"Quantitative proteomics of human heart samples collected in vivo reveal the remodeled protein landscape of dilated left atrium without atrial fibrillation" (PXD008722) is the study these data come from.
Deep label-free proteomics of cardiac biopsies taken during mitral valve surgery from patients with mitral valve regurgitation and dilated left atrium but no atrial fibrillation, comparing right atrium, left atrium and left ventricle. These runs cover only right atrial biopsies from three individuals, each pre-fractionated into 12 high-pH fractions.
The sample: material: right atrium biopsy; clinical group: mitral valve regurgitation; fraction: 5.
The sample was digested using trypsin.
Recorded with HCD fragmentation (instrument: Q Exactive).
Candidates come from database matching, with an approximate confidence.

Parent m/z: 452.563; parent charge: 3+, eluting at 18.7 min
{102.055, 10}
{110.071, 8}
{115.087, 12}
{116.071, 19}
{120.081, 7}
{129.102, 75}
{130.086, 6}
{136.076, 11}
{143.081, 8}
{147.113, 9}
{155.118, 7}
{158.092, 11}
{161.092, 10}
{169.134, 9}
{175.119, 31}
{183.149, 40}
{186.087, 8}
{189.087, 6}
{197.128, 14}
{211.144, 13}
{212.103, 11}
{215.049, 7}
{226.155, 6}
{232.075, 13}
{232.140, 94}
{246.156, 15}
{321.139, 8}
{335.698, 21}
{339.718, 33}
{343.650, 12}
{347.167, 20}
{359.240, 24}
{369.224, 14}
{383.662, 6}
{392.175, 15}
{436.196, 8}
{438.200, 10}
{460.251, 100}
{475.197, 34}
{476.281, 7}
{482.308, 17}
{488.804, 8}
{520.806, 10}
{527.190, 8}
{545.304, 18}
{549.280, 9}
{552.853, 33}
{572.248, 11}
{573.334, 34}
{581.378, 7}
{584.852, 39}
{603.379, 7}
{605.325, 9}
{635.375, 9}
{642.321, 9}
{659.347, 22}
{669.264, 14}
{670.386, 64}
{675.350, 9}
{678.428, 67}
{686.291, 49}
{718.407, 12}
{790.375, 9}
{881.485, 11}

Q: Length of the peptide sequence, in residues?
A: 12 amino acid residues.

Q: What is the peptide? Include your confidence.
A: AC(cam)KDPNPIIDGR, firm

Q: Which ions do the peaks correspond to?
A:
| m/z | ion |
|---|---|
| 158.09 | y1-NH3 |
| 175.12 | y1 |
| 183.15 | internal PI-CO |
| 211.14 | internal PI |
| 212.10 | internal PN |
| 232.08 | b2 |
| 232.14 | y2 |
| 335.70 | y6++ |
| 343.65 | b6++ |
| 347.17 | y3 |
| 383.66 | b7-NH3++ |
| 392.18 | b7++ |
| 460.25 | y4 |
| 475.20 | b4 |
| 572.25 | b5 |
| 573.33 | y5 |
| 669.26 | b6-NH3 |
| 670.39 | y6 |
| 686.29 | b6 |
| 881.49 | y8 |
Probably mixed in: KVPVIPPR, 2+, precursor 453.30. Ions: y3 369.22, y4 482.31, y5 581.38, y6 678.43